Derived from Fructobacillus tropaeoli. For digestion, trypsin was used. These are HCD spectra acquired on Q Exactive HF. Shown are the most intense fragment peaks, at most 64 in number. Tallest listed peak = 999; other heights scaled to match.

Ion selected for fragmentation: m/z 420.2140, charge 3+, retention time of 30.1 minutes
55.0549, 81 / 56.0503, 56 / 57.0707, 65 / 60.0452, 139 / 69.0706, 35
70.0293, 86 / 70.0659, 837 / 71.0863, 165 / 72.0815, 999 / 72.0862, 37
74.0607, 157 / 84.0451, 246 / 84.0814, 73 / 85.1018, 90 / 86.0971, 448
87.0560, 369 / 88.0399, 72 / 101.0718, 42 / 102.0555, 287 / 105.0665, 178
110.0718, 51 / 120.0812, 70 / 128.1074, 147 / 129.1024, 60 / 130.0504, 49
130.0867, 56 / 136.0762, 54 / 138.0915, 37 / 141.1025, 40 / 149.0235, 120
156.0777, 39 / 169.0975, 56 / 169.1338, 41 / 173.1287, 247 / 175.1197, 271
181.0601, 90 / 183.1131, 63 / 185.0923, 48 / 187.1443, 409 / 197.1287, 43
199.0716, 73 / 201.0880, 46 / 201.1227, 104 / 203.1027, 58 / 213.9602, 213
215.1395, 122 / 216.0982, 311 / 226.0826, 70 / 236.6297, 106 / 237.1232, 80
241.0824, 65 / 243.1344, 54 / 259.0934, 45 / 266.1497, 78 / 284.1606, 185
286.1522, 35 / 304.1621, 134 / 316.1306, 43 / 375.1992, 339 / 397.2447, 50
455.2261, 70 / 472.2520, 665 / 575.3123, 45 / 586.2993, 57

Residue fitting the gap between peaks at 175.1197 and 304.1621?
The interval measures 129.0424 and matches glutamate (E), residue mass 129.0426.

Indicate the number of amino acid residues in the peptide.
11 residues in total.

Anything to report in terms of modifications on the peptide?
Modifications to report: none.

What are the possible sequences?
- VTTIEENPAER [almost certain, 99%]

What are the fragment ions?
175.1197 y1
304.1621 y2
375.1992 y3
472.2520 y4
236.6297 y4²⁺
586.2993 y5
201.1227 b2
286.1522 y2-H2O
455.2261 y4-NH3
183.1131 b2-H2O
284.1606 b3-H2O
397.2447 b4-H2O
173.1287 a2
141.1025 int(PA-CO)
169.0975 int(PA)
185.0923 int(TT-H2O)
187.1443 int(TI-CO)
197.1287 int(TI-H2O)
201.0880 int(AE)
203.1027 int(TT)
215.1395 int(TI)
241.0824 int(EE-H2O)
243.1344 int(IE)
259.0934 int(EE)
70.0659 imm P
72.0815 imm V
74.0607 imm T
84.0451 imm E-H2O
86.0971 imm L/I
87.0560 imm N
102.0555 imm E

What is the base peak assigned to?
Peak m/z 72.0815 -> imm V: the immonium ion of valine.

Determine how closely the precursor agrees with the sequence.
The theoretical m/z is 420.2140, which gives an error of +0.1 ppm.

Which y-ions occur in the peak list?
y1, y2, y3, y4 and y5.